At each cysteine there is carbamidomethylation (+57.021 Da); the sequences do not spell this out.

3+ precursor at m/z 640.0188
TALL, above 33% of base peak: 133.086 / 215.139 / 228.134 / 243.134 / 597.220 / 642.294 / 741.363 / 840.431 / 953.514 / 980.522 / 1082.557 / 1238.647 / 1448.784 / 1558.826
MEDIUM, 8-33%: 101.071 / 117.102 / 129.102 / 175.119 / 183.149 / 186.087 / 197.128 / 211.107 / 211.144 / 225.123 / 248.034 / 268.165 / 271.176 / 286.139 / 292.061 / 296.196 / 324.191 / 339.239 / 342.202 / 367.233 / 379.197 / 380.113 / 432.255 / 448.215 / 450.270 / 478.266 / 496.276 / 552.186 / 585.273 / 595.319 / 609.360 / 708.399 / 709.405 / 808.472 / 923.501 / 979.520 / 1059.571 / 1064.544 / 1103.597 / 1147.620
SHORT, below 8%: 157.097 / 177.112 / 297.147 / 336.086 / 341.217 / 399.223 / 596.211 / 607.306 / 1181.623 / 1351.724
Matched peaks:
y1 175.119
y4 448.215
y5 585.273
y6 642.294
y7 741.363
y8 840.431
y9 953.514
y10 1082.557
y11 1181.623
y12 1238.647
y13 1351.724
y14 1448.784
b2 243.134
b3 342.202
y10-H2O 1064.544
y15-H2O 1558.826
b2-H2O 225.123
b3-H2O 324.191
a2 215.139
internal GV-CO 129.102
internal GV 157.097
internal PL-CO 183.149
internal PL 211.144
internal VQ 228.134
internal PLG 268.165
internal GVE 286.139
internal LVQ 341.217
internal PLGV 367.233
internal LGVE 399.223
internal PLGVE 496.276
internal PLGVEL 609.360
Q immonium 101.071
Matches: {"ELVQPLGVELVVGHTGDR": "confident, 99%"}
Molecular formula: C84H140N24O27 | Mass error: +1.4 ppm | From protein: UDP-glucose 4-epimerase (galE, P73887) | Position in protein: 43-60 | Organism: Synechocystis sp. | Neutral mass: 1917.035 Da

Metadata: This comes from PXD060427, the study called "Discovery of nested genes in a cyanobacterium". Biological source: Synechocystis sp. PCC 6803. Sample conditions: strain: PCC 6803 wild type; material: cells; genotype: wild type carrying rhamnose-inducible FLAG-tagged protein plasmid; medium: CD medium, high-density cultivation; time: 24 h after rhamnose induction; extract: anti-FLAG co-immunoprecipitation eluate. Proteolysis: trypsin. Which instrument? Q Exactive HF. Fragments with a clear isotope pattern were recalculated as singly charged ions.